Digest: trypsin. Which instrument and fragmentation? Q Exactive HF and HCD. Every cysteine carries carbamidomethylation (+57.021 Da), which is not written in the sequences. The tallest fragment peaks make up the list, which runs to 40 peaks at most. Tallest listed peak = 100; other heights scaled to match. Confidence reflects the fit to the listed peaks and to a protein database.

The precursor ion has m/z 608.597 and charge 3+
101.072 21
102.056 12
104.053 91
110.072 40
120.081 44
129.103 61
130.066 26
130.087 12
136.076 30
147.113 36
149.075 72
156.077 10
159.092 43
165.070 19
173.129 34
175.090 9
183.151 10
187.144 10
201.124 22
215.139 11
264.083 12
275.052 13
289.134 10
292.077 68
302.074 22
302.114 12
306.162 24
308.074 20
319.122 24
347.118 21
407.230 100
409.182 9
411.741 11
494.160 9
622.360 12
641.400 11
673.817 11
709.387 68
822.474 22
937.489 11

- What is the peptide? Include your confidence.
  MCWFDM[Oxidation]DLSSKPYK
Probability: 0.98

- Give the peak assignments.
  407.230  y3
104.053  immonium M
709.387  y6
292.077  b2
129.103  y1-18
120.081  immonium F
159.092  immonium W
147.113  y1
173.129  internal-LS-28
136.076  immonium Y
319.122  internal-CW-28
822.474  y7
201.124  internal-LS
347.118  internal-CW
130.087  y1-17
622.360  y5
264.083  a2
673.817  y11^2
411.741  y7^2
937.489  y8

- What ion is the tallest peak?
  m/z 407.230, ion y3, the last 3 residues (PYK), charge 1+.